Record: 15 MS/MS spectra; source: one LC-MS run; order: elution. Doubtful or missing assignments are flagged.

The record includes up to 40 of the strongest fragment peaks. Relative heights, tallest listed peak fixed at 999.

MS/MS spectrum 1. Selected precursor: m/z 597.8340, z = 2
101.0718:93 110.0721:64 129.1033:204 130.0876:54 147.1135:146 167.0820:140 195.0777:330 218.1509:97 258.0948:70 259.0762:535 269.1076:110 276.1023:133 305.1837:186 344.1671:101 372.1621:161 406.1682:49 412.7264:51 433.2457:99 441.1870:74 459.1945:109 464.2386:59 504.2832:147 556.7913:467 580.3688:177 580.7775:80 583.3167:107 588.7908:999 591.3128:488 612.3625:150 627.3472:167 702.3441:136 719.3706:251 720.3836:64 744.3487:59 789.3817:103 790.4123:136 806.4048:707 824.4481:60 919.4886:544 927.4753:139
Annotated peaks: 612.3625 y5, 824.4481 y7 +PD, 412.7264 y7^2, 583.3167 b5
Best match: KIEPDPSRPR (prob. 60%)
Probably mixed in: QM[Oxidation]LSQSAQSAK (2+, m/z 597.80): 147.1135 y1, 218.1509 y2, 276.1023 b2, 305.1837 y3, 591.3128 y6, 719.3706 y7, 806.4048 y8, 919.4886 y9

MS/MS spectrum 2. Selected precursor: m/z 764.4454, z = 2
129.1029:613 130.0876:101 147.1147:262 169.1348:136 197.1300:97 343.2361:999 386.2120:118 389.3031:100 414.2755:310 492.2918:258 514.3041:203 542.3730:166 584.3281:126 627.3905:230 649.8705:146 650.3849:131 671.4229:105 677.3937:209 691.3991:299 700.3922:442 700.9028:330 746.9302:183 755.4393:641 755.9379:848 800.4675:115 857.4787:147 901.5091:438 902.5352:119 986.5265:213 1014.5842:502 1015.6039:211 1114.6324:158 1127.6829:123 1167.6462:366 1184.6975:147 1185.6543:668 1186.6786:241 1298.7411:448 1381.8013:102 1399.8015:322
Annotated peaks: 147.1147 y1 +K, 343.2361 y3 +PV, 414.2755 y4 +A, 542.3730 y5 +K, 671.4229 y6 +E, 800.4675 y7 +E, 901.5091 y8 +T, 1014.5842 y9 +L, 1127.6829 y10 +L, 1184.6975 y11 +G, 1298.7411 y12 +N, 649.8705 y12^2, 1399.8015 y13 +T, 700.3922 y13^2, 514.3041 b5, 627.3905 b6 +L, 857.4787 b8 +TE, 986.5265 b9 +E, 1114.6324 b10 +K, 1185.6543 b11 +A, 1381.8013 b13 +PV, 691.3991 b13^2, 129.1029 y1-18, 130.0876 y1-17, 1167.6462 b11-18, 584.3281 b11-18^2, 755.4393 precursor-18^2, 755.9379 precursor-17^2, 169.1348 int(PV-28), 197.1300 int(PV)
Best match: KTNGLLTEEKAPVK (prob. 99%)
Calculated mass: 1526.8668 Da

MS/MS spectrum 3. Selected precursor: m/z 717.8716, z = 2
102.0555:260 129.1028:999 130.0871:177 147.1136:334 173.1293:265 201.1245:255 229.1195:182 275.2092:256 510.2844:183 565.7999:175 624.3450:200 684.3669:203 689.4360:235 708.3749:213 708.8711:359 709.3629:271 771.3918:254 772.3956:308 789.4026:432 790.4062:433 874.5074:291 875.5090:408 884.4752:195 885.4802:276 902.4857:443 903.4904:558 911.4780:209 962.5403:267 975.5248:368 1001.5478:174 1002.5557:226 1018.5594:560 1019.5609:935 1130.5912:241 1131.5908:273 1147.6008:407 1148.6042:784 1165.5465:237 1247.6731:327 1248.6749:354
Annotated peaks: 1165.5465 y9, 624.3450 b5, 1131.5908 b9, 708.8711 precursor-18^2, 709.3629 precursor-17^2, 102.0555 imm. E
Best match: LRPQEPHWSER (prob. 90%)
Calculated mass: 1433.7164 Da
Probably mixed in: VTKEETTIVEGSGQTAEIKK (3+, m/z 716.72): 147.1136 y1, 201.1245 b2, 275.2092 y2, 789.4026 b7, 902.4857 b8, 1001.5478 b9, 1018.5594 y10, 1130.5912 b10, 1147.6008 y11

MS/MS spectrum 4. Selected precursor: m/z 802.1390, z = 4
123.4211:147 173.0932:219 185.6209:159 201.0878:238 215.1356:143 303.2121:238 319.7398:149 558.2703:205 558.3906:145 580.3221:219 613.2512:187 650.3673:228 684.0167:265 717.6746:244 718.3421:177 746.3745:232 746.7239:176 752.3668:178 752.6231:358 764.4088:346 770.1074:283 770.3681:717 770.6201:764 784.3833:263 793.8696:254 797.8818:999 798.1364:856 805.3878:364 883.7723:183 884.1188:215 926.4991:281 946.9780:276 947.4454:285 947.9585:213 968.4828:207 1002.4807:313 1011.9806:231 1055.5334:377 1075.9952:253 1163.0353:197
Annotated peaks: 303.2121 y2 +RK, 650.3673 y5 +AFE, 764.4088 y6 +N, 968.4828 y8 +GF, 1055.5334 y9 +S, 805.3878 y14^2, 684.0167 y19^3, 784.3833 y22^3 +DGE, 1002.4807 y29^3, 201.0878 b2 +AE, 558.2703 b6, 947.4454 b20^2, 1075.9952 b22^2 +KE, 717.6746 b22^3, 613.2512 b13-18^2, 173.0932 a2, 797.8818 precursor-17^4, 798.1364 precursor-17^4 13C
Best match: AEGSGRPAEDGESAGPKPAEKESGFNAFERK (prob. 90%)
Calculated mass: 3204.5072 Da

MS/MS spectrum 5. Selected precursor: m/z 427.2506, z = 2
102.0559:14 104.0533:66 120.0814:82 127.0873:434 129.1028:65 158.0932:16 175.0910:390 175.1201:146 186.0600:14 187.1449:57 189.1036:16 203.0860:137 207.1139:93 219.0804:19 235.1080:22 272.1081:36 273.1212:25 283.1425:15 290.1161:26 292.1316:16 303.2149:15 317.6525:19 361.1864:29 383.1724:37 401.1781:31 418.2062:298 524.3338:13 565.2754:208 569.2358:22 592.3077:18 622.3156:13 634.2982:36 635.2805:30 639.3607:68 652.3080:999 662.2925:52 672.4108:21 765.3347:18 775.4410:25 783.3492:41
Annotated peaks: 175.1201 y1 +R, 524.3338 y4 +VHI, 639.3607 y5 +D, 158.0932 y1-17, 187.1449 a2
Best match: TLDVHIR (prob. 90%)
Calculated mass: 852.4818 Da
Probably mixed in: AMSFGADR (2+, m/z 427.70): 203.0860 b2, 290.1161 b3, 418.2062 y4, 565.2754 y5, 652.3080 y6, 783.3492 y7

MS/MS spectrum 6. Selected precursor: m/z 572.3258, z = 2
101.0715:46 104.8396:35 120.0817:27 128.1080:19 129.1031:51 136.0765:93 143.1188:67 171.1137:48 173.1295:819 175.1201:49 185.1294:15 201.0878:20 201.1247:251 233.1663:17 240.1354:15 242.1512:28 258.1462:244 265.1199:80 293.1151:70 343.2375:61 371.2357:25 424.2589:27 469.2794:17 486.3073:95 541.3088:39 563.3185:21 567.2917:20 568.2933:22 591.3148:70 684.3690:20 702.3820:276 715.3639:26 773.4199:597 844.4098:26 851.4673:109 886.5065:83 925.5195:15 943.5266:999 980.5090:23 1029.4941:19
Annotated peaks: 175.1201 y1 +R, 486.3073 y4 +PLT, 702.3820 y6 +ES, 773.4199 y7 +A, 886.5065 y8 +L, 943.5266 y9 +G, 201.1247 b2 +TV, 258.1462 b3 +G, 371.2357 b4 +L, 469.2794 y4-17, 684.3690 y6-18, 925.5195 y9-18, 240.1354 b3-18, 424.2589 b5-18, 173.1295 a2, 343.2375 a4, 563.3185 precursor-18^2, 143.1188 int(GL-28), 171.1137 int(GL), 185.1294 int(LA), 201.0878 int(AE), 242.1512 int(GLA)
Best match: TVGLAESPLTR (prob. 99%)
Calculated mass: 1142.6295 Da

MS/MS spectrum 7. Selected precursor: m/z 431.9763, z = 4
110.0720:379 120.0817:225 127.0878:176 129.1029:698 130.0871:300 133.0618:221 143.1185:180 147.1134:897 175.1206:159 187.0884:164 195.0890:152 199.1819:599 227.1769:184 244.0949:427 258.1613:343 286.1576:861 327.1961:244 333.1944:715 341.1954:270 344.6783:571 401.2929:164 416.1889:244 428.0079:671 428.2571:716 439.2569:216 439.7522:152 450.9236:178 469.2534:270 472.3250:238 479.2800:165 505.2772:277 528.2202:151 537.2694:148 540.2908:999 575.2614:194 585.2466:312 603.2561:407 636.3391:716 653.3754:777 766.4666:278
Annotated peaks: 147.1134 y1 +K, 341.1954 y3 +GH, 469.2534 y4 +Q, 540.2908 y5 +A, 653.3754 y6 +L, 327.1961 y6^2, 766.4666 y7 +I, 505.2772 y9^2 +DQ, 603.2561 b6, 416.1889 b8^2 +LD, 129.1029 y1-18, 130.0871 y1-17, 528.2202 b5-18, 585.2466 b6-18, 575.2614 a6, 195.0890 int(GH), 199.1819 int(IL-28), 227.1769 int(IL), 244.0949 int(DQ), 110.0720 imm. H
Best match: GYHSTGLDQILAQGHK (prob. 99%)
Calculated mass: 1723.8642 Da

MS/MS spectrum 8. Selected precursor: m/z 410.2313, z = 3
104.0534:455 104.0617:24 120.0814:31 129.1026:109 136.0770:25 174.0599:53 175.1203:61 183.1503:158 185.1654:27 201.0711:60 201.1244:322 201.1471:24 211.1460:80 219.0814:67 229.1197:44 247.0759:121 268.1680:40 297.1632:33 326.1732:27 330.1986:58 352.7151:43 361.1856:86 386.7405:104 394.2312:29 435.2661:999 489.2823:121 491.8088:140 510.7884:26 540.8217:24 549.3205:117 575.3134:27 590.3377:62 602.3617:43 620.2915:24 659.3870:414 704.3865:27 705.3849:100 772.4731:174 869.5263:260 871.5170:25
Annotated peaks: 175.1203 y1 +R, 361.1856 y3 +GE, 489.2823 y4 +K, 602.3617 y5 +I, 659.3870 y6 +G, 330.1986 y6^2, 772.4731 y7 +L, 386.7405 y7^2, 869.5263 y8 +P, 435.2661 y8^2, 491.8088 y9^2 +L, 549.3205 y10^2 +D, 247.0759 b2 +MD, 219.0814 a2, 183.1503 int(LP-28), 201.1244 int(DL-28), 211.1460 int(LP), 229.1197 int(DL), 268.1680 int(PLG), 326.1732 int(DLP), 104.0534 imm. M
Best match: MDLPLGIKGER (prob. 99%)
Calculated mass: 1227.6645 Da

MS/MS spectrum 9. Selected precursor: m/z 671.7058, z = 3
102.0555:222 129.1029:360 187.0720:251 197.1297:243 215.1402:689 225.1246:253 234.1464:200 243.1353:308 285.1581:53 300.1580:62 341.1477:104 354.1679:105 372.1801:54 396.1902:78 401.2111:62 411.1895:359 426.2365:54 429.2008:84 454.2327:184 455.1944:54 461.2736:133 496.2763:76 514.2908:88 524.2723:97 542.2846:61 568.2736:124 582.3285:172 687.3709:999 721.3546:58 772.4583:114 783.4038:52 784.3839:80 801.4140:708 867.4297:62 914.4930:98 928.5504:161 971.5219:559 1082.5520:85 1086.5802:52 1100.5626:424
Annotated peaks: 772.4583 y8, 928.5504 y10 +GV, 914.4930 y18^2, 129.1029 y1-18, 867.4297 b8-18, 102.0555 imm. E
Best match: GKTQENVQTVGVGDIAVVAK (prob. 60%)
Probably mixed in: ELEGLNPENLKS (2+, m/z 671.85): 234.1464 y2, 243.1353 b2, 429.2008 b4, 461.2736 y4, 542.2846 b5, 687.3709 y6, 801.4140 y7, 971.5219 y9, 1100.5626 y10

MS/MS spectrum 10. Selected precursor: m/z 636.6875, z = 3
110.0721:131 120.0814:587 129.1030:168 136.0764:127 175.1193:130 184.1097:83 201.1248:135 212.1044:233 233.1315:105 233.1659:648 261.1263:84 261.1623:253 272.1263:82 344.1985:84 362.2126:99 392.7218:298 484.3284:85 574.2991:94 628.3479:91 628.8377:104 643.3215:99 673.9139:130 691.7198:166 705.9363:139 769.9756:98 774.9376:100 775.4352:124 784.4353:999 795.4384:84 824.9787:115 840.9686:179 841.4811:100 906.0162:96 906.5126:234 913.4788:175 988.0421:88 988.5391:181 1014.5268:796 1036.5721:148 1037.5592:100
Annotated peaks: 175.1193 y1 +R, 643.3215 y5, 795.4384 b7, 988.5391 b9-17, 201.1248 a2, 120.0814 imm. F
Best match: DIPDRVVPIFIENPQR (prob. 60%)

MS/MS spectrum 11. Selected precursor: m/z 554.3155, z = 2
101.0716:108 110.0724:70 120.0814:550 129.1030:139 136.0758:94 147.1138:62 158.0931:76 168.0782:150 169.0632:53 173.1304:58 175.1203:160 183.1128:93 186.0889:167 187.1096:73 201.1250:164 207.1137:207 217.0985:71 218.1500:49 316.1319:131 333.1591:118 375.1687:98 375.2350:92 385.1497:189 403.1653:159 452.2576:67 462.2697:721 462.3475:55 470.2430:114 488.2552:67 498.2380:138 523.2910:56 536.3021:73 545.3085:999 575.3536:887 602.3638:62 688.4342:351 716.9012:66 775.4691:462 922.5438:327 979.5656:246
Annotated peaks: 175.1203 y1 +R, 375.2350 y3 +SL, 462.2697 y4 +S, 575.3536 y5 +L, 688.4342 y6 +L, 775.4691 y7 +S, 922.5438 y8 +F, 979.5656 y9 +G, 186.0889 b2 +QG, 333.1591 b3 +F, 168.0782 b2-18, 169.0632 b2-17, 316.1319 b3-17, 403.1653 b4-17, 101.0716 a1, 158.0931 a2, 545.3085 precursor-18^2, 173.1304 int(SL-28), 183.1128 int(SL-18), 201.1250 int(SL), 120.0814 imm. F
Best match: QGFSLLSSLR (prob. 99%)
Calculated mass: 1106.6084 Da

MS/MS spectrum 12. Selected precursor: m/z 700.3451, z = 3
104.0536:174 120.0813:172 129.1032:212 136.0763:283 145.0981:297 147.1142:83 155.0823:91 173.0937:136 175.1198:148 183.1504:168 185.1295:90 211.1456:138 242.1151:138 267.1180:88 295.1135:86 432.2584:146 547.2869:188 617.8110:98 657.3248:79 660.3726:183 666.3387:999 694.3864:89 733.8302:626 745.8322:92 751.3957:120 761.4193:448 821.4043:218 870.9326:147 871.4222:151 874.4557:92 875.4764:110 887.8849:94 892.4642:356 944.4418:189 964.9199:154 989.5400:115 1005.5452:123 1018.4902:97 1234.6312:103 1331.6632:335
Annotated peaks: 147.1142 y1 +K, 821.4043 y8, 870.9326 y16^2, 129.1032 y1-18, 173.0937 y4-17^2, 104.0536 imm. M, 120.0813 imm. F
Best match: GMGLVSEVFSDRIMSQTGGK (prob. 60%)

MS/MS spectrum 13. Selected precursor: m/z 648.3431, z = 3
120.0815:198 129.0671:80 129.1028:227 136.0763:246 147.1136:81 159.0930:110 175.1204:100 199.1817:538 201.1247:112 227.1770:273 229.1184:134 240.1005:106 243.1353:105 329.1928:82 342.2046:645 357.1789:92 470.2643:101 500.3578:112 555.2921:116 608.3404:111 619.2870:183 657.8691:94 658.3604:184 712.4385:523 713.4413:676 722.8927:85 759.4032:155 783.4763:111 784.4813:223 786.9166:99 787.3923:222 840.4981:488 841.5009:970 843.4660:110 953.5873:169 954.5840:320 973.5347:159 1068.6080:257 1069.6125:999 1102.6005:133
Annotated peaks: 147.1136 y1 +K, 658.3604 y5, 759.4032 y6 +T, 973.5347 y8 +TL, 1102.6005 y9 +E, 608.3404 y10^2 +L, 657.8691 y11^2 +V, 786.9166 y13^2 +EE, 843.4660 y14^2 +L, 129.1028 y1-18, 240.1005 b2-18
Best match: EQLEEVLETLTPREEK (prob. 90%)
Calculated mass: 1941.9895 Da
Probably mixed in: LLDLGAPDIIVR (2+, m/z 647.90): 175.1204 y1, 227.1770 b2, 342.2046 b3, 500.3578 y4, 712.4385 y6, 783.4763 y7, 840.4981 y8, 953.5873 y9, 1068.6080 y10

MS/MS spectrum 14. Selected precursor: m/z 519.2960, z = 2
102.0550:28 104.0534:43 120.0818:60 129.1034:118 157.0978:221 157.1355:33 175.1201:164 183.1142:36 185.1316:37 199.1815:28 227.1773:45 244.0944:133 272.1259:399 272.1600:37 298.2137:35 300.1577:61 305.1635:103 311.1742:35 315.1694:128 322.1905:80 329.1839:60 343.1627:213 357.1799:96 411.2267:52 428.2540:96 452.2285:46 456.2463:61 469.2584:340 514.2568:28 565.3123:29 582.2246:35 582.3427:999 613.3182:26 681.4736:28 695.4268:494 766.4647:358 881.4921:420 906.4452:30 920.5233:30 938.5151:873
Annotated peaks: 175.1201 y1 +R, 322.1905 y2 +F, 469.2584 y3 +F, 582.3427 y4 +L, 695.4268 y5 +I, 766.4647 y6 +A, 881.4921 y7 +D, 938.5151 y8 +G, 157.0978 b2 +VG, 272.1259 b3 +D, 343.1627 b4 +A, 456.2463 b5 +I, 305.1635 y2-17, 452.2285 y3-17, 565.3123 y4-17, 129.1034 a2, 315.1694 a4, 428.2540 a5, 199.1815 int(IL-28), 227.1773 int(IL), 244.0944 int(GDA), 298.2137 int(AIL), 300.1577 int(DAI), 357.1799 int(GDAI), 120.0818 imm. F
Best match: VGDAILFFR (prob. 99%)
Calculated mass: 1036.5706 Da

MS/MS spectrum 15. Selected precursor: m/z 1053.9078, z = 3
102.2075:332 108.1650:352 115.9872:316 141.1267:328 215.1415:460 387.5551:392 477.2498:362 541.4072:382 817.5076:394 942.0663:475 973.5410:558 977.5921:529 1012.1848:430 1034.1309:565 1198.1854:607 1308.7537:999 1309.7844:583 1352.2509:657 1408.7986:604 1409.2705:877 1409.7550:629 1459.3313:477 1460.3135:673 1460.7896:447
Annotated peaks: 1309.7844 y12, 817.5076 y15^2 +PVK, 1198.1854 y22^2, 215.1415 a2
Best match: ELTGGSGYDDVLAFTPVKPVVELADKILGR (prob. 60%)

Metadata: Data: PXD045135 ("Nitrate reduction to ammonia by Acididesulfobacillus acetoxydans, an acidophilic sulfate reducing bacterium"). Material from Acididesulfobacillus acetoxydans was analysed. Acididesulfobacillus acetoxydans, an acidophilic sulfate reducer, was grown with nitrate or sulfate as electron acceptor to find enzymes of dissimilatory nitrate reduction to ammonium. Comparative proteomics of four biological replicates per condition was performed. The digestion used trypsin. Mass spectrometer Orbitrap Exploris 480, fragmentation HCD.